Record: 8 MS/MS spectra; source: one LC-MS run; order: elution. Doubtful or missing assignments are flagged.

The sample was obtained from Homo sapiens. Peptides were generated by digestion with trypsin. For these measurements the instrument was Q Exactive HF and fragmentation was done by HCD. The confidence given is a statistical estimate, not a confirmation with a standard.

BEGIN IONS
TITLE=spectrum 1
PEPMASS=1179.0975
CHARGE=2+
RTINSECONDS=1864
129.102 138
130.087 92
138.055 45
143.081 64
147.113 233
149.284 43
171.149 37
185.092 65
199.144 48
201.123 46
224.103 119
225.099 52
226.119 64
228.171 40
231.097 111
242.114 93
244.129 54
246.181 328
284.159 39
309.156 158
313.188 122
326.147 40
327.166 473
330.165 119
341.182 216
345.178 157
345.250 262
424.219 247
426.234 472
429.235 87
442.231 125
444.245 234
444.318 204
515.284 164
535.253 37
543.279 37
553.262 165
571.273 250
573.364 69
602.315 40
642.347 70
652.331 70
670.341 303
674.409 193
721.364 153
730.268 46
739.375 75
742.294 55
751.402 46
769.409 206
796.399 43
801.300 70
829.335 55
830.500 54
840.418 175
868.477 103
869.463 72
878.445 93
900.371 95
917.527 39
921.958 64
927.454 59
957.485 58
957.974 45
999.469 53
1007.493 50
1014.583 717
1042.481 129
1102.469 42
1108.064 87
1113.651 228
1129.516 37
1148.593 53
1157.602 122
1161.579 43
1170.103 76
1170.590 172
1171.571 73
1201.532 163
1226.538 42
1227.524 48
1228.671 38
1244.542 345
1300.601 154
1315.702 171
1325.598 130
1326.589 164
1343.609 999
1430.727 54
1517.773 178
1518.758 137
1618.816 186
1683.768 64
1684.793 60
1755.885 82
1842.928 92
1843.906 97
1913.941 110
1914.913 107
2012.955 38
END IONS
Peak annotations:
* 147.113 = y1
* 246.181 = y2
* 345.250 = y3
* 444.318 = y4
* 573.364 = y5
* 674.409 = y6
* 830.500 = y8
* 917.527 = y9
* 1014.583 = y10
* 1113.651 = y11
* 1228.671 = y12
* 1315.702 = y13
* 1430.727 = y14
* 1517.773 = y15
* 1618.816 = y16
* 1755.885 = y17
* 878.445 = y17^2+
* 1842.928 = y18
* 921.958 = y18^2+
* 1913.941 = y19
* 957.485 = y19^2+
* 1108.064 = y22^2+
* 143.081 = b1
* 244.129 = b2
* 345.178 = b3
* 444.245 = b4
* 515.284 = b5
* 602.315 = b6
* 739.375 = b7
* 840.418 = b8
* 927.454 = b9
* 1042.481 = b10
* 1129.516 = b11
* 1244.542 = b12
* 1343.609 = b13
* 1683.768 = b17
* 2012.955 = b20
* 129.102 = y1-H2O
* 130.087 = y1-NH3
* 228.171 = y2-H2O
* 226.119 = b2-H2O
* 327.166 = b3-H2O
* 426.234 = b4-H2O
* 721.364 = b7-H2O
* 1226.538 = b12-H2O
* 1325.598 = b13-H2O
* 1170.103 = prec-H2O^2+
* 1170.590 = prec-NH3^2+
* 171.149 = int VV-CO
* 185.092 = int PS
* 199.144 = int VV
* 201.123 = int TV
* 224.103 = int PSG-H2O
* 225.099 = int SH
* 231.097 = int TE
* 242.114 = int PSG
* 284.159 = int VPS
* 326.147 = int SHT
* 330.165 = int VTE
* 341.182 = int VPSG
* 429.235 = int VTEV
* 442.231 = int PSGVT
* 571.273 = int PSGVTE
Sequences that fit:
#1 (+43.01)-VTTVASHTSDSDVPSGVTEVVVK, 0.90
Theoretical neutral mass: 2356.1758 Da | Backbone bonds with an ion: 21 of 22 | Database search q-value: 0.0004 | Protein match: Clusterin (CLU, P10909) | Position in protein: 386-408 | Measured neutral mass: 2356.180 Da

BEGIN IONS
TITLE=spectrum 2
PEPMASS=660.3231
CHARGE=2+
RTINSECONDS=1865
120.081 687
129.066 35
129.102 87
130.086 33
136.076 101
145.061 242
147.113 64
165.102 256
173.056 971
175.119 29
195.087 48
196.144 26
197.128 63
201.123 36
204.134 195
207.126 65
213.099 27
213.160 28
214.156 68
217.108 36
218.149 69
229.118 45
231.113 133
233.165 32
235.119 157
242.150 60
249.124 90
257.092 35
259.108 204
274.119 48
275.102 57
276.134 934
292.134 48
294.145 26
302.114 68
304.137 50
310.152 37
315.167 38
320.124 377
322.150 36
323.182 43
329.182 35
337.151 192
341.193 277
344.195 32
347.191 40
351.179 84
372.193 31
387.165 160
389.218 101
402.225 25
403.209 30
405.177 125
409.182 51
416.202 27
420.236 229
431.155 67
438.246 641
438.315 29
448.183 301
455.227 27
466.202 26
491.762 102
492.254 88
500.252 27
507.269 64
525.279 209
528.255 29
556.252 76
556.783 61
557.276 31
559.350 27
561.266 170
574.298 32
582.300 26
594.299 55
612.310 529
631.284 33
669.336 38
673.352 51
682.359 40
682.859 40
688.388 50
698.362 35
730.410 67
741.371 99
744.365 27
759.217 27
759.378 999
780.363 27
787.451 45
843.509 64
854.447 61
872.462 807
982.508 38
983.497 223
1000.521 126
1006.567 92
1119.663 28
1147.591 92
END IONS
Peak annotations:
* 147.113 = y1
* 204.134 = y2
* 341.193 = y3
* 438.246 = y4
* 525.279 = y5
* 612.310 = y6
* 759.378 = y7
* 872.462 = y8
* 1000.521 = y9
* 1147.591 = y10
* 574.298 = y10^2+
* 173.056 = b1
* 320.124 = b2
* 448.183 = b3
* 561.266 = b4
* 129.102 = y1-H2O
* 130.086 = y1-NH3
* 323.182 = y3-H2O
* 420.236 = y4-H2O
* 507.269 = y5-H2O
* 594.299 = y6-H2O
* 741.371 = y7-H2O
* 854.447 = y8-H2O
* 982.508 = y9-H2O
* 983.497 = y9-NH3
* 491.762 = y9-H2O^2+
* 492.254 = y9-NH3^2+
* 302.114 = b2-H2O
* 431.155 = b3-NH3
* 145.061 = a1
* 195.087 = int HG
* 207.126 = int PH-CO
* 214.156 = int QL-CO
* 235.119 = int PH
* 242.150 = int QL
* 276.134 = int FQ
* 322.150 = int SPH
* 389.218 = int FQL
* 409.182 = int SSPH
* 120.081 = imm. F
Sequences that fit:
#1 (+43.01)-EFQLFSSPHGK, 0.90
Theoretical neutral mass: 1318.6306 Da | Backbone bonds with an ion: 10 of 10 | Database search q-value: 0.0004 | Protein match: Serotransferrin (TF, P02787) | Position in protein: 300-310 | Measured neutral mass: 1318.632 Da

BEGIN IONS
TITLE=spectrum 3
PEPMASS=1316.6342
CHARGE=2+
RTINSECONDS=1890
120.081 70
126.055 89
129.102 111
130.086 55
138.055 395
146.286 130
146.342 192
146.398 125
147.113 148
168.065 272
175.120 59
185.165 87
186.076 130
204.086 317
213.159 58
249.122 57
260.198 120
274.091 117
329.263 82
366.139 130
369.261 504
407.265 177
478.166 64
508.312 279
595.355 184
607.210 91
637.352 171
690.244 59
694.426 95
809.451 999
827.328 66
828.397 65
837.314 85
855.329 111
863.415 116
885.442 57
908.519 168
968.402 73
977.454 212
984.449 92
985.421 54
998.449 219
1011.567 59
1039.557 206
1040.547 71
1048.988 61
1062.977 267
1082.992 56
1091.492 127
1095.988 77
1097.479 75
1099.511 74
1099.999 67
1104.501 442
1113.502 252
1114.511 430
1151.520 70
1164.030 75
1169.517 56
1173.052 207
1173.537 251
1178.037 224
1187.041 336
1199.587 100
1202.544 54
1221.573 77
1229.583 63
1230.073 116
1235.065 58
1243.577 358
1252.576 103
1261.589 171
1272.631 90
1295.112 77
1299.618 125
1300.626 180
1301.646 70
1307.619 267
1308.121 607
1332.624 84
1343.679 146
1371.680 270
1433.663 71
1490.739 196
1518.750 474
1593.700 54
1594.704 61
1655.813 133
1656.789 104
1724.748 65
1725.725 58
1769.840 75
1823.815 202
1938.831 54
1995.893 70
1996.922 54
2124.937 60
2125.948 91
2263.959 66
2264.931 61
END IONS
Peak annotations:
* 147.113 = y1
* 260.198 = y2
* 407.265 = y3
* 508.312 = y4
* 637.352 = y5
* 977.454 = y8
* 1114.511 = y9
* 1261.589 = y10
* 1332.624 = y11
* 1433.663 = y12
* 1593.700 = y13
* 1724.748 = y14
* 1823.815 = y15
* 1938.831 = y16
* 2263.959 = y19
* 213.159 = b2
* 369.261 = b3
* 595.355 = b5
* 694.426 = b6
* 809.451 = b7
* 908.519 = b8
* 1039.557 = b9
* 1199.587 = b10
* 1300.626 = b11
* 1371.680 = b12
* 1518.750 = b13
* 1655.813 = b14
* 828.397 = b14^2+
* 1995.893 = b17
* 998.449 = b17^2+
* 2124.937 = b18
* 1062.977 = b18^2+
* 1113.502 = b19^2+
* 1187.041 = b20^2+
* 1243.577 = b21^2+
* 129.102 = y1-H2O
* 130.086 = y1-NH3
* 863.415 = y7-NH3
* 1097.479 = y9-NH3
* 1104.501 = b19-H2O^2+
* 1178.037 = b20-H2O^2+
* 1235.065 = b21-NH3^2+
* 185.165 = a2
* 1011.567 = a9
* 1343.679 = a12
* 1490.739 = a13
* 1307.619 = prec-H2O^2+
* 1308.121 = prec-NH3^2+
* 249.122 = int TF
* 478.166 = int HD(-18.01)NE
* 120.081 = imm. F
* 1594.704 = y13 13C
* 2125.948 = b18 13C
Sequences that fit:
#1 LVRPEVDVMC(+57.02)TAFHD(-18.01)NEETFLK, 0.80
#2 LVRPEVDVMC(+57.02)TAFHDNE(-18.01)ETFLK, 0.05
Protein match: Albumin (ALB, P02768) | Position in protein: 139-160 | Measured neutral mass: 2631.254 Da

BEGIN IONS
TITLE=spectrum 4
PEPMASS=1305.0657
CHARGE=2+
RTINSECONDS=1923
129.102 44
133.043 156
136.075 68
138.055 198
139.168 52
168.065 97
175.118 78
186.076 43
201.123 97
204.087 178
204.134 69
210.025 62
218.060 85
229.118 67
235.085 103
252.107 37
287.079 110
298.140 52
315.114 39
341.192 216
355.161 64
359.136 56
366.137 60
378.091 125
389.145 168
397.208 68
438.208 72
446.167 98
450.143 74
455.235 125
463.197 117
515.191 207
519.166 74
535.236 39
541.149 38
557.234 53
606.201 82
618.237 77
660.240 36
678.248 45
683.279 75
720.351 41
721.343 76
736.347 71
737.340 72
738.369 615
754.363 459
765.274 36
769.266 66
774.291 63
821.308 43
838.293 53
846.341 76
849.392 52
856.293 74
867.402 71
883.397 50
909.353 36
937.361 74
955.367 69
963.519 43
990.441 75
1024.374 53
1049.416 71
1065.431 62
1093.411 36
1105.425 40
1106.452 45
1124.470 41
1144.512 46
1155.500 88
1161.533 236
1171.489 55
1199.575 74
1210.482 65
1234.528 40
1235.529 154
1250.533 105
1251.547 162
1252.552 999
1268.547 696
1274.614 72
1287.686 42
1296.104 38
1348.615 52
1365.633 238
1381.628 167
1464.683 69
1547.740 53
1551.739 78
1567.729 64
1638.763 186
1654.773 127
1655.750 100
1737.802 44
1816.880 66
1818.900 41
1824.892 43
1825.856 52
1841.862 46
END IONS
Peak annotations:
* 204.134 = y2
* 341.192 = y3
* 455.235 = y4
* 738.369 = y6
* 867.402 = y7
* 1155.500 = y10
* 1268.547 = y11
* 1381.628 = y12
* 1567.729 = y14
* 1654.773 = y15
* 229.118 = b2
* 389.145 = b3
* 446.167 = b4
* 606.201 = b5
* 769.266 = b6
* 856.293 = b7
* 955.367 = b8
* 129.102 = y1-H2O
* 438.208 = y4-NH3
* 721.343 = y6-NH3
* 849.392 = y7-H2O
* 1250.533 = y11-H2O
* 838.293 = b7-H2O
* 937.361 = b8-H2O
* 1024.374 = b9-H2O
* 1210.482 = b11-H2O
* 201.123 = a2
* 298.140 = int AEP
* 378.091 = int C(+57.02)GC(+57.02)
* 541.149 = int C(+57.02)GC(+57.02)Y
* 133.043 = imm. C(cam)
* 136.075 = imm. Y
Sequences that fit:
#1 DLC(+57.02)GC(+57.02)YSVSSVLP(+15.99)GC(+57.02)AEPWNHGK, 0.60
Measured neutral mass: 2608.117 Da

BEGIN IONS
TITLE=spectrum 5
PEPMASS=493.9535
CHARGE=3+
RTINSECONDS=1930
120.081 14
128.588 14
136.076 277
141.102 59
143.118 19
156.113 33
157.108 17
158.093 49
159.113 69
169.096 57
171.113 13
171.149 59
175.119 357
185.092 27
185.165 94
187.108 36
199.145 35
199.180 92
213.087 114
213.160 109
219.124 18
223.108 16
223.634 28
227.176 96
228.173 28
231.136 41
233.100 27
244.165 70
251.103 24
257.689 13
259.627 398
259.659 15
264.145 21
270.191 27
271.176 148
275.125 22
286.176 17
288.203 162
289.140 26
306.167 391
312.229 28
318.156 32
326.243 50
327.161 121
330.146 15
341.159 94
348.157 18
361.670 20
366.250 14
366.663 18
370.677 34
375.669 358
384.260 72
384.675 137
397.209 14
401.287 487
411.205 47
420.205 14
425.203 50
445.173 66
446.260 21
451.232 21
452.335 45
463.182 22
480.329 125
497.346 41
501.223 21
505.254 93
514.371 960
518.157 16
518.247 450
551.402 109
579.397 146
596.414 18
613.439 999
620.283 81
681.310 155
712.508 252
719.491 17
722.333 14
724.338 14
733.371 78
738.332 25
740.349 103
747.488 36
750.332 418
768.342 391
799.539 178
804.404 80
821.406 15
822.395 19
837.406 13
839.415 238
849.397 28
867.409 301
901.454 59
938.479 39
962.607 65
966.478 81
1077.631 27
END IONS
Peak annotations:
* 175.119 = y1
* 288.203 = y2
* 505.254 = y4
* 620.283 = y5
* 733.371 = y6
* 804.404 = y7
* 901.454 = y8
* 451.232 = y8^2+
* 270.191 = b2
* 480.329 = b4
* 579.397 = b5
* 747.488 = b7
* 157.108 = y1-H2O
* 158.093 = y1-NH3
* 271.176 = y2-NH3
* 452.335 = a4
* 551.402 = a5
* 719.491 = a7
Sequences that fit:
#1 RLPLVPALDGC(+57.02)LR, 0.90
Theoretical neutral mass: 1478.8392 Da | Backbone bonds with an ion: 9 of 12 | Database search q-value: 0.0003 | Protein match: Sex hormone-binding globulin (SHBG, P04278) | Position in protein: 183-195 | Measured neutral mass: 1478.839 Da | Specificity: one end was not made by the enzyme

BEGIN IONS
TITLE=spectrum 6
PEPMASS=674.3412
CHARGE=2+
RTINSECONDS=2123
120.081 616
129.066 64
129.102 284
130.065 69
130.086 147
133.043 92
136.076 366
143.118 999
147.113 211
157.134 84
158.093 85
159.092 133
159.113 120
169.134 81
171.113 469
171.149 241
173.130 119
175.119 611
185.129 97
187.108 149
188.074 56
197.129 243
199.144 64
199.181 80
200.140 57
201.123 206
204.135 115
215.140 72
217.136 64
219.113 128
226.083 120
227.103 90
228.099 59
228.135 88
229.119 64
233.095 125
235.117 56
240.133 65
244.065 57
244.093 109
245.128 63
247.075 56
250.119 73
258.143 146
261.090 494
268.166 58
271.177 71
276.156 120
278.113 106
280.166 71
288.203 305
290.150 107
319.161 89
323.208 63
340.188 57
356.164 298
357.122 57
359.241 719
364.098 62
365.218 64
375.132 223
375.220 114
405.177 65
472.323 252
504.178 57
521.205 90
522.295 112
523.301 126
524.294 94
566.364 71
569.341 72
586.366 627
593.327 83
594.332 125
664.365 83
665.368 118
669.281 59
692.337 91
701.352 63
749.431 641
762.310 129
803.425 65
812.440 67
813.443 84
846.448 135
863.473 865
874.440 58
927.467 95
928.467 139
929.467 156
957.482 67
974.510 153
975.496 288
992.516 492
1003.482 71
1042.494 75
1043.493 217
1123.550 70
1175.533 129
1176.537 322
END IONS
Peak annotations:
* 175.119 = y1
* 288.203 = y2
* 359.241 = y3
* 472.323 = y4
* 586.366 = y5
* 749.431 = y6
* 375.220 = y6^2+
* 863.473 = y7
* 992.516 = y8
* 1123.550 = y9
* 356.164 = b3
* 762.310 = b6
* 158.093 = y1-NH3
* 271.177 = y2-NH3
* 569.341 = y5-NH3
* 846.448 = y7-NH3
* 974.510 = y8-H2O
* 975.496 = y8-NH3
* 197.129 = a2
* 357.122 = int MEN-H2O
* 375.132 = int MEN
* 136.076 = imm. Y
Sequences that fit:
#1 (-18.01)-EIMENYNIALR, 0.75
Measured neutral mass: 1346.668 Da

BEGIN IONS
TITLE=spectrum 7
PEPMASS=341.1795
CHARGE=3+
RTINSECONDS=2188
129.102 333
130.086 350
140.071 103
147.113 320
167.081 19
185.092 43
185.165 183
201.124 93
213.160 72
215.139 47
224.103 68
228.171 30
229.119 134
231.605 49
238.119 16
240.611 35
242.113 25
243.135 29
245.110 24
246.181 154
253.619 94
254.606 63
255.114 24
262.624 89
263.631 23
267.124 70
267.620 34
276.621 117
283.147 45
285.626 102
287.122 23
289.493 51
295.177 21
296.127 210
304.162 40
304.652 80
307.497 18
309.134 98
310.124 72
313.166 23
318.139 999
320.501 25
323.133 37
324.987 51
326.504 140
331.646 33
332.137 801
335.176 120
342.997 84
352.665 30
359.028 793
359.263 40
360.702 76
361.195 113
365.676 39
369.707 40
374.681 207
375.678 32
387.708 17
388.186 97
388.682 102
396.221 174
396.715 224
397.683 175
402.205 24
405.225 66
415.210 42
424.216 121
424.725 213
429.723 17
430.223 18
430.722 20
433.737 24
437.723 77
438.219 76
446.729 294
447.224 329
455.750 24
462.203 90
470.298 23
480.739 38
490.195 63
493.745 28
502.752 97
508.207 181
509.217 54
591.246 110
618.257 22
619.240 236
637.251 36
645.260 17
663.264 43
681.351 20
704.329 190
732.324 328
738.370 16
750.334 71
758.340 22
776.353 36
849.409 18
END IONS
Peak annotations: nothing assigned
Sequences that fit: no confident match
Measured neutral mass: 1020.517 Da

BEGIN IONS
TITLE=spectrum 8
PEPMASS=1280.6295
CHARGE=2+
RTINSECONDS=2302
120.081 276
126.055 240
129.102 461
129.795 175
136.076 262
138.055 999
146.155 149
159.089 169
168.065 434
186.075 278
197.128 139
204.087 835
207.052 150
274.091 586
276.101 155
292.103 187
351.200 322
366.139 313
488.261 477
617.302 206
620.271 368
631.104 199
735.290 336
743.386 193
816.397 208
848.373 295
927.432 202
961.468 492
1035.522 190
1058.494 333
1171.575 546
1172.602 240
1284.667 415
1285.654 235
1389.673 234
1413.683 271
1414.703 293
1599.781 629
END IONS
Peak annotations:
* 351.200 = y3
* 488.261 = y4
* 617.302 = y5
* 816.397 = y7
* 1058.494 = y9
* 1171.575 = y10
* 1284.667 = y11
* 1599.781 = y13
* 1035.522 = y17^2+
* 620.271 = b6
* 735.290 = b7
* 848.373 = b8
* 961.468 = b9
* 1389.673 = b12
* 129.102 = y1-H2O
* 927.432 = y8-NH3
* 120.081 = imm. F
* 159.089 = imm. W
Sequences that fit:
#1 SM(+15.99)GGK(+14.02)EDLIWELLNQAQEHFGK, 0.40
#2 SM(+15.99)GGKE(+14.02)DLIWELLNQAQEHFGK, 0.35
#3 SM(+15.99)GGKED(+14.02)LIWELLNQAQEHFGK, 0.10
Protein match: Serotransferrin (TF, P02787) | Position in protein: 274-295 | Measured neutral mass: 2559.244 Da